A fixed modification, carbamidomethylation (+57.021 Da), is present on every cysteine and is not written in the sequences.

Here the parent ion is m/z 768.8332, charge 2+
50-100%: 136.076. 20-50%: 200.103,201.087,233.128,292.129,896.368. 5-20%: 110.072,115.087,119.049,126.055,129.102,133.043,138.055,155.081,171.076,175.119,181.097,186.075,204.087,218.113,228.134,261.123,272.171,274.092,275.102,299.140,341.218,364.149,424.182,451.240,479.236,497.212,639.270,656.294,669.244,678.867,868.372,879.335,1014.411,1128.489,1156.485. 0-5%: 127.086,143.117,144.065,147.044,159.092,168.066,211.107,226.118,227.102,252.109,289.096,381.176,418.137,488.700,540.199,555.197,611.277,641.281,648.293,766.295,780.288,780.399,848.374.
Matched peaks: H immonium 110.072, C(cam) immonium 133.043, Y immonium 136.076, y2-H2O 200.103, y2-NH3 201.087, b2-NH3 211.107, y2 218.113, int(EP) 227.102, b2 228.134, int(PY-CO) 233.128, int(NH) 252.109, int(PY) 261.123, int(CQ) 289.096, int(YQ) 292.129, y3-NH3 364.149, y3 381.176, int(CQE) 418.137, a4 451.240, b4 479.236, b8-NH3++ 488.700, b8++ 497.212, int(QNHC) 540.199, int(HCQE) 555.197, b5 639.270, a7 868.372, b7-NH3 879.335, b7 896.368, a9 1128.489, b9 1156.485
Assignment: VQNHCQEPYYQA 99%
Modified residues: only the fixed ones
Monoisotopic mass: 1535.6463 Da
Share of listed intensity explained: 67%
Termini: one end was not made by the enzyme
Residues the ladder does not order: V1-Q2, N3-H4, Q6-E7, Q11-A12

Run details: The analysed material came from Homo sapiens. Peptides were generated by digestion with trypsin. Instrument: Q Exactive (fragmentation by HCD).